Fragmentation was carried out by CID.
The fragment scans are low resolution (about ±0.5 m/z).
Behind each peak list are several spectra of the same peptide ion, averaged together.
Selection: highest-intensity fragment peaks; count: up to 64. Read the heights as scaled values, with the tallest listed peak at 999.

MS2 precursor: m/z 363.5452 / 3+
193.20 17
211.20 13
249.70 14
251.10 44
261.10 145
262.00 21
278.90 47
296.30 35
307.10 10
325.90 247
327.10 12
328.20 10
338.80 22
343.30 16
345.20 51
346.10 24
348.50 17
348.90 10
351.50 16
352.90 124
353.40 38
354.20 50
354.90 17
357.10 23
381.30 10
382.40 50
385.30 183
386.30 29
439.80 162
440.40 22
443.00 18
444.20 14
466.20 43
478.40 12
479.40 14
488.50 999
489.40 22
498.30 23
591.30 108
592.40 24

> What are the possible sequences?
- IPDAGHIPLR 0.99

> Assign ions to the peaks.
296.30: b6++; 325.90: y9+++ or b3; 352.90: b7++; 382.40: y7++; 385.30: y3; 386.30: y3 isotope; 439.80: y8++; 488.50: y9++; 498.30: y4; 591.30: b6; 592.40: b6 isotope

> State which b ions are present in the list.
b6 and b7.